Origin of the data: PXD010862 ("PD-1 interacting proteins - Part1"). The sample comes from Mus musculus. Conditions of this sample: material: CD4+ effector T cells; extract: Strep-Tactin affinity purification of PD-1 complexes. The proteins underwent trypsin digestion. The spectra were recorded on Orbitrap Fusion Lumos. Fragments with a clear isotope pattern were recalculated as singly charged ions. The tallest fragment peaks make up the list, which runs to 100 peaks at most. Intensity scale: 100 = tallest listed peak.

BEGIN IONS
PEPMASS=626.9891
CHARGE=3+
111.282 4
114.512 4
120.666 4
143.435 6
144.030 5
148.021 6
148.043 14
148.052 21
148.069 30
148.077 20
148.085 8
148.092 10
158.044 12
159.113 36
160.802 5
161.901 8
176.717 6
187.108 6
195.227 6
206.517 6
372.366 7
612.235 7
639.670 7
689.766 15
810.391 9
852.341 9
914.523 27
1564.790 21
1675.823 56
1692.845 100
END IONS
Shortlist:
#1 SVQNDSQALAEVLNQLK and a sodium ion in place of a proton (+21.982 Da), position not fixed by the fragments - toss-up
What each peak is:
159.113,a2
187.108,b2
852.341,b8
914.523,y8
1564.790,y14
1675.823,y15-NH3
1692.845,y15